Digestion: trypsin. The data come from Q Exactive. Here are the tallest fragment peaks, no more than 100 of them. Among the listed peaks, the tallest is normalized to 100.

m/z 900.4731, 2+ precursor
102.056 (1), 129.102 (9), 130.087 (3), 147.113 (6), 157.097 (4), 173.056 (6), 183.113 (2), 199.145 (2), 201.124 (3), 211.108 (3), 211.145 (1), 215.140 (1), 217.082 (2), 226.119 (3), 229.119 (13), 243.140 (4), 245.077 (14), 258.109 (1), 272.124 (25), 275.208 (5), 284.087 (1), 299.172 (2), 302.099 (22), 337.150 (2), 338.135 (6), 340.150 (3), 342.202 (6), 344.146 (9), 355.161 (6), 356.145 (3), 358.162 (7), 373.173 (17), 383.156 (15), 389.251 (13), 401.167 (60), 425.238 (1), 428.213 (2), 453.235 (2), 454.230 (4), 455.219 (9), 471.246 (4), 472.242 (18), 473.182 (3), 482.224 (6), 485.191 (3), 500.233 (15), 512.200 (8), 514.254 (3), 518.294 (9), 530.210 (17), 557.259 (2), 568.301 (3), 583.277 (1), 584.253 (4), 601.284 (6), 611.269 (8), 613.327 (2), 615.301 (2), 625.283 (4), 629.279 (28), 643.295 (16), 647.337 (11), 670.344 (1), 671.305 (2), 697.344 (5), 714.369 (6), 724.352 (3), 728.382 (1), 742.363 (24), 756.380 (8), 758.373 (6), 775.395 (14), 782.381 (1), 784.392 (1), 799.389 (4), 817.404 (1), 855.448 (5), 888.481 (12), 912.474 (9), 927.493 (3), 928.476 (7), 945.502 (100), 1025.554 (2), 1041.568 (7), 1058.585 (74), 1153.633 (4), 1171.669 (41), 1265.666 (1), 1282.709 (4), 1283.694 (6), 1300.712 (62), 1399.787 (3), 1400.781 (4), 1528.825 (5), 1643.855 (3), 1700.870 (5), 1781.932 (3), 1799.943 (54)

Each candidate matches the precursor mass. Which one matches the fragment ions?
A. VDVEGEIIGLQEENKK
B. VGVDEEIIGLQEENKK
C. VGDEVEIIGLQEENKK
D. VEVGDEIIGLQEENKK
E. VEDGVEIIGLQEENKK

C, that is, VGDEVEIIGLQEENKK. b and y ion matches: 18 for A, 20 for B, 24 for C, 19 for D and 22 for E.

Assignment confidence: 0.99
Explained peaks:
y1+	147.113
y2+	275.208
y3+	389.251
y4+	518.294
y5+	647.337
y6+	775.395
y7+	888.481
y8+	945.502
y9+	1058.585
y10+	1171.669
y11+	1300.712
y12+	1399.787
y13+	1528.825
y14+	1643.855
y15+	1700.870
b2+	157.097
b3+	272.124
b4+	401.167
b5+	500.233
b6+	629.279
b7+	742.363
b8+	855.448
b9+	912.474
b10+	1025.554
y1-NH3+	130.087
y6-NH3+	758.373
y8-H2O+	927.493
y8-NH3+	928.476
y9-NH3+	1041.568
y11-H2O+	1282.709
y11-NH3+	1283.694
b4-H2O+	383.156
b5-H2O+	482.224
b6-H2O+	611.269
b7-H2O+	724.352
a2+	129.102
a4+	373.173
a5+	472.242
a6+	601.284
a7+	714.369
parent+	1799.943
internal GD	173.056
internal EV-CO	201.124
internal EV-H2O	211.108
internal DE-CO	217.082
internal EV	229.119
internal DE	245.077
internal QE	258.109
internal GDE-H2O	284.087
internal GLQ	299.172
internal GDE	302.099
internal EVE-H2O	340.150
internal VEI	342.202
internal DEV	344.146
internal EVE	358.162
internal GLQE	428.213
internal EVEI	471.246
immonium E	102.056
y12+ 13C	1400.781